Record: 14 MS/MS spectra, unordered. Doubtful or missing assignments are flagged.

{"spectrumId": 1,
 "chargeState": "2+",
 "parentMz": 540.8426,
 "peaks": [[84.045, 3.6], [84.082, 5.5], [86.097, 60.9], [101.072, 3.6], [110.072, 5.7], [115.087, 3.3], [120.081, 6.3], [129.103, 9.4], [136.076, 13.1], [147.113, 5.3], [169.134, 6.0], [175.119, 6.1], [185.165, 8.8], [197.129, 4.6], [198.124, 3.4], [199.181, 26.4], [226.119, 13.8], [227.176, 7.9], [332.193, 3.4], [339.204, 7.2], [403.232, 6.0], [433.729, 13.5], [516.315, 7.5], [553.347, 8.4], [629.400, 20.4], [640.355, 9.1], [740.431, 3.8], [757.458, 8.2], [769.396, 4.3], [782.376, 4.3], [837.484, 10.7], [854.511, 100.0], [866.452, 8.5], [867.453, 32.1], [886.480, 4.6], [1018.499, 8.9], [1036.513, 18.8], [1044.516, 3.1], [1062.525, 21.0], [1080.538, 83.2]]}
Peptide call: ILPQLLAGQK, 99%
Matched peaks: 84.05 -> imm(Q-NH3), 84.08 -> imm(K-NH3), 86.10 -> imm(L/I), 101.07 -> imm(Q), 129.10 -> y1-H2O+, 147.11 -> y1+, 198.12 -> internal PQ-CO, 199.18 -> a2+, 226.12 -> internal PQ, 227.18 -> b2+, 332.19 -> y3+, 339.20 -> internal LPQ, 403.23 -> y4+, 516.32 -> y5+, 629.40 -> y6+, 740.43 -> y7-NH3+, 757.46 -> y7+, 837.48 -> y8-NH3+, 854.51 -> y8+

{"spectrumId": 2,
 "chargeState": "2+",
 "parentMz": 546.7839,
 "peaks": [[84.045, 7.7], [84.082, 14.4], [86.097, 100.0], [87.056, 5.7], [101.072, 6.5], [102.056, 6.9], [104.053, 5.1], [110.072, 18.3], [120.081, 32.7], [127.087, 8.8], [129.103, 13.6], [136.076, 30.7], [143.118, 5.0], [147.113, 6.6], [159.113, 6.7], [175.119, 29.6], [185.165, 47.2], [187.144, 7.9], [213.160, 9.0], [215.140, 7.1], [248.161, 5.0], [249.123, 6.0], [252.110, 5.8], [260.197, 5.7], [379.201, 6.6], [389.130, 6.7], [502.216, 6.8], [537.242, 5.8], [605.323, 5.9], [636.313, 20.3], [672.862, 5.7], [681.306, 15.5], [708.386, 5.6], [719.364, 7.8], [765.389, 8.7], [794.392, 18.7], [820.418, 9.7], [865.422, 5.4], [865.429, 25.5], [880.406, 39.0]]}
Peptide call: VIDSDALMTK, 99%
Matched peaks: 84.08 -> imm(K-NH3), 86.10 -> imm(L/I), 104.05 -> imm(M), 129.10 -> y1-H2O+, 147.11 -> y1+, 185.17 -> a2+, 213.16 -> b2+, 248.16 -> y2+, 379.20 -> y3+, 389.13 -> internal DSDA, 765.39 -> y7+, 880.41 -> y8+

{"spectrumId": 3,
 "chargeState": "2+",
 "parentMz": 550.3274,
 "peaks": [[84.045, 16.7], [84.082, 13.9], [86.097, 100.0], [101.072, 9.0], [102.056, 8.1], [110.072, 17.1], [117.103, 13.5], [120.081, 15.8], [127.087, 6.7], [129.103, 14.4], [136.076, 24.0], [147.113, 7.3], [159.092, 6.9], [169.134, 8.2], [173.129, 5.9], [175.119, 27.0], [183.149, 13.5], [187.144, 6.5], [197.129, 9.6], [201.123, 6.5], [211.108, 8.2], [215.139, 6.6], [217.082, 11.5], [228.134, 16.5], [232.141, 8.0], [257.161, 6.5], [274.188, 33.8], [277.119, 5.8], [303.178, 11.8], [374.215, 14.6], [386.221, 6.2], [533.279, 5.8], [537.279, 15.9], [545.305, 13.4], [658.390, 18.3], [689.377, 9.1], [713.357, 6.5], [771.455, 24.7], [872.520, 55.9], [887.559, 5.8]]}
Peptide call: VQTLLEQLR, 99%
Matched peaks: 84.05 -> imm(E-H2O), 86.10 -> imm(L/I), 101.07 -> imm(Q), 102.06 -> imm(E), 175.12 -> y1+, 211.11 -> b2-NH3+, 228.13 -> b2+, 545.31 -> y4+, 658.39 -> y5+, 872.52 -> y7+

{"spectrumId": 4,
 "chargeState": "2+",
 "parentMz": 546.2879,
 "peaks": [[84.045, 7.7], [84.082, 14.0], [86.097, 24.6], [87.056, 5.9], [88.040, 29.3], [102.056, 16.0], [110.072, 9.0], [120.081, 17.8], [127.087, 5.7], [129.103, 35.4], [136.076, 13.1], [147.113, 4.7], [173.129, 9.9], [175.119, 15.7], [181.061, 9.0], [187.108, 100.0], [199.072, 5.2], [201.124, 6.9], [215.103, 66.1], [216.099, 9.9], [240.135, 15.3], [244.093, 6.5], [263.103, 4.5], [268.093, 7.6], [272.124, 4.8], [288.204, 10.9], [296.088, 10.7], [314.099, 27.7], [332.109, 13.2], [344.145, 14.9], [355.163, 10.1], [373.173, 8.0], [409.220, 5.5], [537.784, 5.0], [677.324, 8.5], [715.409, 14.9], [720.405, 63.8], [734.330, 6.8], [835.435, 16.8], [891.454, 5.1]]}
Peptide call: SITLSDSAAAR, 90%
Matched peaks: 86.10 -> imm(L/I), 88.04 -> imm(D), 173.13 -> a2+, 175.12 -> y1+, 201.12 -> b2+, 537.78 -> prec-NH3++, 677.32 -> y7+, 891.45 -> y9+

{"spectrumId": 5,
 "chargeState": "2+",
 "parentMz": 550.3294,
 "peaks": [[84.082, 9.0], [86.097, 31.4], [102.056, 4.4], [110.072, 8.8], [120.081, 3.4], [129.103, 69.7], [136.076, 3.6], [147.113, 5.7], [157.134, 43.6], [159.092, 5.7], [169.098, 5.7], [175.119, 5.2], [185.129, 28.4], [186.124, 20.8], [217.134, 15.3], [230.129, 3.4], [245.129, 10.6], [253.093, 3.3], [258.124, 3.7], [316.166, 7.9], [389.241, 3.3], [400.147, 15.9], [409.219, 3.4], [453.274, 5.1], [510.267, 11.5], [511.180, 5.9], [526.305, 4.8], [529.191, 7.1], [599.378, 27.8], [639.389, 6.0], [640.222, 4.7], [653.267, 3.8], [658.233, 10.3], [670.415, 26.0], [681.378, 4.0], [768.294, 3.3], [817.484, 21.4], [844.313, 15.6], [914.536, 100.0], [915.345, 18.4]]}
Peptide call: GKPFAPLLEK, 99%
Matched peaks: 84.08 -> imm(K-NH3), 86.10 -> imm(L/I), 102.06 -> imm(E), 120.08 -> imm(F), 129.10 -> y1-H2O+, 147.11 -> y1+, 169.10 -> b2-NH3+, 186.12 -> b2+, 217.13 -> internal PF-CO, 245.13 -> internal PF, 316.17 -> internal PFA, 389.24 -> y3+, 453.27 -> internal PLLE, 526.31 -> internal PFAPL, 599.38 -> y5+, 639.39 -> internal PFAPLL, 670.42 -> y6+, 817.48 -> y7+, 914.54 -> y8+

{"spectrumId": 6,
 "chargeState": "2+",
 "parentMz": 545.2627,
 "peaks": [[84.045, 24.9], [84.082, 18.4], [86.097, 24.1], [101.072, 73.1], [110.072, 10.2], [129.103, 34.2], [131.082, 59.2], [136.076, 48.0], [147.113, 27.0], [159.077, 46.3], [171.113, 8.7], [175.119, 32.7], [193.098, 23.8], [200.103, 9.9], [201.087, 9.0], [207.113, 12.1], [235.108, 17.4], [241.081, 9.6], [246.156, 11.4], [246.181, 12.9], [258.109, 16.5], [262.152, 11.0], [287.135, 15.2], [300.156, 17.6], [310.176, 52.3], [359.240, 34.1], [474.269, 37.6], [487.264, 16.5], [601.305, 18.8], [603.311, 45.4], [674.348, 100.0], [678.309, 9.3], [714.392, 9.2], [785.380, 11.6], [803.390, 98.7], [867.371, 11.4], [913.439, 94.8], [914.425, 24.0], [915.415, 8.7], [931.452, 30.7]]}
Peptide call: SAQEAEDLAR, 99%
Matched peaks: 84.05 -> imm(E-H2O), 86.10 -> imm(L/I), 101.07 -> imm(Q), 131.08 -> a2+, 159.08 -> b2+, 175.12 -> y1+, 200.10 -> internal AQ, 201.09 -> internal EA, 246.16 -> y2+, 258.11 -> internal QE, 287.14 -> b3+, 300.16 -> internal DLA, 359.24 -> y3+, 474.27 -> y4+, 603.31 -> y5+, 674.35 -> y6+, 785.38 -> y7-H2O+, 803.39 -> y7+, 913.44 -> y8-H2O+, 914.43 -> y8-NH3+, 915.42 -> b9+, 931.45 -> y8+

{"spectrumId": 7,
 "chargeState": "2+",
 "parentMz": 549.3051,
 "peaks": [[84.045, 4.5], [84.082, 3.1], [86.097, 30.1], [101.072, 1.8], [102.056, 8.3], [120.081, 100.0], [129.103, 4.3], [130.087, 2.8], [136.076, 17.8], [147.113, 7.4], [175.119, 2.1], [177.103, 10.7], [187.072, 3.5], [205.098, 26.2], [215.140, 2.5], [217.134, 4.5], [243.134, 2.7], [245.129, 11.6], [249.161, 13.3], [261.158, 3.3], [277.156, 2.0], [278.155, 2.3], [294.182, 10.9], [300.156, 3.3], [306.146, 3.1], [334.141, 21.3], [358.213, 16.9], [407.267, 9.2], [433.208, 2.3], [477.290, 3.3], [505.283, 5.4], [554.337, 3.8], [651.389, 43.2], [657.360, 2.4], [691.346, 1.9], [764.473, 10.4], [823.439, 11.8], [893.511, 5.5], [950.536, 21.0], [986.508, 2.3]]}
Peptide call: FGELPFLFK, 99%
Matched peaks: 84.05 -> imm(E-H2O), 84.08 -> imm(K-NH3), 86.10 -> imm(L/I), 102.06 -> imm(E), 120.08 -> imm(F), 129.10 -> y1-H2O+, 130.09 -> y1-NH3+, 147.11 -> y1+, 177.10 -> a2+, 187.07 -> internal GE, 205.10 -> b2+, 215.14 -> internal EL-CO, 217.13 -> internal PF-CO, 243.13 -> internal EL, 245.13 -> internal PF, 261.16 -> internal FL, 277.16 -> y2-NH3+, 294.18 -> y2+, 300.16 -> internal GEL, 306.15 -> a3+, 334.14 -> b3+, 358.21 -> internal LPF, 407.27 -> y3+, 505.28 -> internal PFLF, 554.34 -> y4+, 651.39 -> y5+, 691.35 -> b6+, 764.47 -> y6+, 893.51 -> y7+, 950.54 -> y8+

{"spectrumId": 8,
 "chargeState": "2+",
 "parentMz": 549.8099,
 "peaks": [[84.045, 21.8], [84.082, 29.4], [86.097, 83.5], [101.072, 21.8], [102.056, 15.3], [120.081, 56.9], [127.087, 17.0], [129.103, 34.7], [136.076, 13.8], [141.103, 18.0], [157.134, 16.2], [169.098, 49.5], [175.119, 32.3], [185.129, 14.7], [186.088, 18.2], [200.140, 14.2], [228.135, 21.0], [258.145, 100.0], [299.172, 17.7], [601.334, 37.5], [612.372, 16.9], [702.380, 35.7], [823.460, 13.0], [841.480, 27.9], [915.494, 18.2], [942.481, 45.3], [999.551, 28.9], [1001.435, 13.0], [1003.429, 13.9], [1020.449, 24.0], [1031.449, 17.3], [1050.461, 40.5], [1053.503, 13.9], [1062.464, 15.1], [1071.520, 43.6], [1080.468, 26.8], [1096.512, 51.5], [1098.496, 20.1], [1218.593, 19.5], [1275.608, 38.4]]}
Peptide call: GIKDVVTQPAA, 60%; something else, 40%
Matched peaks: 84.05 -> imm(Q-NH3), 84.08 -> imm(K-NH3), 86.10 -> imm(L/I), 101.07 -> imm(Q), 258.15 -> y3+, 612.37 -> b6+, 823.46 -> b8-H2O+, 841.48 -> b8+

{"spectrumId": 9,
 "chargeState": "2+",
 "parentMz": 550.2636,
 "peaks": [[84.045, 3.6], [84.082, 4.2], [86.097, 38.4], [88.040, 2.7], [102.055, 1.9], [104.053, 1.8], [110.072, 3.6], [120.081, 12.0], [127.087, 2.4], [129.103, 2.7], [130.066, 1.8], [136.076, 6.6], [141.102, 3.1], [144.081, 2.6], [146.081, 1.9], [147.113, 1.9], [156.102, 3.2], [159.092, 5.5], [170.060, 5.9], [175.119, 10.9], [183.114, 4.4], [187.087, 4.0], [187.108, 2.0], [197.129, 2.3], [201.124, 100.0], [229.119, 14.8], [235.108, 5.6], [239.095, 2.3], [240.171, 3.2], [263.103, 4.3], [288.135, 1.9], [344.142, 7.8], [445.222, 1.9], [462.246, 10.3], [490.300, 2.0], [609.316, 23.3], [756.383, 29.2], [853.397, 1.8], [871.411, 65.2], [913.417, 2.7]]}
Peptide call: DIDFFTWR, 99%
Matched peaks: 86.10 -> imm(L/I), 88.04 -> a1+, 120.08 -> imm(F), 159.09 -> imm(W), 175.12 -> y1+, 201.12 -> a2+, 229.12 -> b2+, 235.11 -> internal DF-CO, 263.10 -> internal DF, 288.14 -> internal TW, 344.14 -> b3+, 445.22 -> y3-NH3+, 462.25 -> y3+, 609.32 -> y4+, 756.38 -> y5+, 853.40 -> y6-H2O+, 871.41 -> y6+

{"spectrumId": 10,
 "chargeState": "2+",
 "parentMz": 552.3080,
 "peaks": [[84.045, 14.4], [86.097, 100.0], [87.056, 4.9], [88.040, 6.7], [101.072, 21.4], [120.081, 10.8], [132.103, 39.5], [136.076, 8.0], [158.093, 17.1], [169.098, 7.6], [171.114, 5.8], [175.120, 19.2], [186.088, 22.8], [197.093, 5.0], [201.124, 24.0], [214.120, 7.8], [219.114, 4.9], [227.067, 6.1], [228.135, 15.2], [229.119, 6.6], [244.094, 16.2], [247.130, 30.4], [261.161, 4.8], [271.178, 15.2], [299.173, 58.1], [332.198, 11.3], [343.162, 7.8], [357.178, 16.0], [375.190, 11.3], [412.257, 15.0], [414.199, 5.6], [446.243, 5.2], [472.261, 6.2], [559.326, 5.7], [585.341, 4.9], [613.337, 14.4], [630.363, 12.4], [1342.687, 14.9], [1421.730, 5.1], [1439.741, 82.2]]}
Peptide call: NALLFAVQDI, 99%
Matched peaks: 84.05 -> imm(Q-NH3), 86.10 -> imm(L/I), 87.06 -> a1+, 88.04 -> imm(D), 101.07 -> imm(Q), 120.08 -> imm(F), 132.10 -> y1+, 158.09 -> a2+, 171.11 -> internal AV, 186.09 -> b2+, 219.11 -> internal FA, 228.14 -> internal VQ, 229.12 -> y2-H2O+, 244.09 -> internal QD, 247.13 -> y2+, 261.16 -> internal LF, 271.18 -> a3+, 299.17 -> b3+, 332.20 -> internal LFA, 343.16 -> internal VQD, 357.18 -> y3-H2O+, 375.19 -> y3+, 412.26 -> b4+, 414.20 -> internal AVQD, 446.24 -> internal FAVQ, 559.33 -> b5+, 613.34 -> b6-NH3+, 630.36 -> b6+

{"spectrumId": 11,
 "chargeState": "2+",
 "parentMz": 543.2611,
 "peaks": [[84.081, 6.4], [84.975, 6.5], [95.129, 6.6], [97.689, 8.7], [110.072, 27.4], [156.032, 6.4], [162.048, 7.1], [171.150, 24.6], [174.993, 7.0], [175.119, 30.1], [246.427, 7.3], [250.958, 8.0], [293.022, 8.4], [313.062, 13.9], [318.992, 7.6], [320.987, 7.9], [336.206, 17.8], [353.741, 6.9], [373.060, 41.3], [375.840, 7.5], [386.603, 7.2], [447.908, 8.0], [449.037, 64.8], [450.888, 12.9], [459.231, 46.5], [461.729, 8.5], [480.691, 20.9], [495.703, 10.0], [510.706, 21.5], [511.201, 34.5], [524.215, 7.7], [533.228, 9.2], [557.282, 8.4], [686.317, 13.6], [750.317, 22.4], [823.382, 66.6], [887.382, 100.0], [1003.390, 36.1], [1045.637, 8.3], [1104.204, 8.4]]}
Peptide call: VVHENM[+15.9949]NAR, 90%
Matched peaks: 110.07 -> imm(H), 171.15 -> a2+, 175.12 -> y1+, 336.21 -> b3+, 557.28 -> y5-CH4SO+, 686.32 -> y6-CH4SO+, 750.32 -> y6+, 823.38 -> y7-CH4SO+, 887.38 -> y7+

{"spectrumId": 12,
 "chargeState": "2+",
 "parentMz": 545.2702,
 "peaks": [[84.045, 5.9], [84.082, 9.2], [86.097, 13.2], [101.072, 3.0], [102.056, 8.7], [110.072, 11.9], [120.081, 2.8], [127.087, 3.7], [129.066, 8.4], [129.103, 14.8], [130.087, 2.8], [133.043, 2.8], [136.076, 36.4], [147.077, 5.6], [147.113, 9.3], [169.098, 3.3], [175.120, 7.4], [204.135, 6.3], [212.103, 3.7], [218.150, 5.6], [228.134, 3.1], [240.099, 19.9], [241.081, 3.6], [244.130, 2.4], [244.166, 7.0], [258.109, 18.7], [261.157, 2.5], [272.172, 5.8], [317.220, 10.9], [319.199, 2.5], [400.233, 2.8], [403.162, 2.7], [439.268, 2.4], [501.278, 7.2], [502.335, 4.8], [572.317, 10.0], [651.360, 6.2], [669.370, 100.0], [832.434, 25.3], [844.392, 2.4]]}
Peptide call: EQYPATQPR, 99%
Matched peaks: 84.05 -> imm(E-H2O), 101.07 -> imm(Q), 102.06 -> a1+, 136.08 -> imm(Y), 169.10 -> internal PA, 175.12 -> y1+, 240.10 -> b2-H2O+, 241.08 -> b2-NH3+, 258.11 -> b2+, 272.17 -> y2+, 400.23 -> y3+, 403.16 -> b3-H2O+, 501.28 -> y4+, 572.32 -> y5+, 651.36 -> y6-H2O+, 669.37 -> y6+, 832.43 -> y7+

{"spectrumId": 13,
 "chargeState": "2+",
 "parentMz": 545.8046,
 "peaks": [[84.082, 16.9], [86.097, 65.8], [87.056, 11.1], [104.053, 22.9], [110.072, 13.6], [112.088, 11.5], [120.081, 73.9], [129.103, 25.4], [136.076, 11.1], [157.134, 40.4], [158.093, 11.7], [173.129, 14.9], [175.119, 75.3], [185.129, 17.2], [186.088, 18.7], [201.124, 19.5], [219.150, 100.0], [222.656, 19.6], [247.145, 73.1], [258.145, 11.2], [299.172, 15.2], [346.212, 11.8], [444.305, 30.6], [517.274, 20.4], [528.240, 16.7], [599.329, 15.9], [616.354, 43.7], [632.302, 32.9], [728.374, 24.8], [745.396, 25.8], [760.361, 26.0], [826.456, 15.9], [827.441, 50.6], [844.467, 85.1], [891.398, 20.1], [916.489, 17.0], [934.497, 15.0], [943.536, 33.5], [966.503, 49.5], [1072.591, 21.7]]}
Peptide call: FVVEGDLRR, 99%
Matched peaks: 86.10 -> imm(L/I), 112.09 -> imm(R-NH3), 120.08 -> imm(F), 158.09 -> y1-NH3+, 175.12 -> y1+, 219.15 -> a2+, 247.15 -> b2+, 346.21 -> b3+, 444.31 -> y3+, 599.33 -> y5-NH3+, 616.35 -> y5+, 728.37 -> y6-NH3+, 745.40 -> y6+, 826.46 -> y7-H2O+, 827.44 -> y7-NH3+, 844.47 -> y7+, 916.49 -> b8+, 943.54 -> y8+

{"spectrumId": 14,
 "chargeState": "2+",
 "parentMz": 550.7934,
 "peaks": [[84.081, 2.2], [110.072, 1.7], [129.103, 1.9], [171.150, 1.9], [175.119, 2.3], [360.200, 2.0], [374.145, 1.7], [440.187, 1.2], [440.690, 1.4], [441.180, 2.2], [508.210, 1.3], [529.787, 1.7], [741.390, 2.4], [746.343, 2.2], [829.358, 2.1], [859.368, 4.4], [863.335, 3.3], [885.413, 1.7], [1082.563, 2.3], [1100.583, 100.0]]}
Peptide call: VVRGEAEQGR, 90%
Matched peaks: 171.15 -> a2+, 175.12 -> y1+, 360.20 -> y3+, 741.39 -> b7+, 746.34 -> y7+, 885.41 -> y8-NH3+, 1100.58 -> prec+

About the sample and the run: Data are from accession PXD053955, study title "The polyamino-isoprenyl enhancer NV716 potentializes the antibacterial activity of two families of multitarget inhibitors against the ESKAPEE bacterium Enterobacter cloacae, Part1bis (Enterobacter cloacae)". Source organism: Enterobacter cloacae. Sample conditions: strain: ATCC 23355; material: cell lysate; extract: streptavidin enrichment of click-labelled proteins. The digestion used trypsin. Instrument for these spectra: Q Exactive Plus. Fragment m/z values are singly charged equivalents where a charge could be assigned, and as recorded otherwise.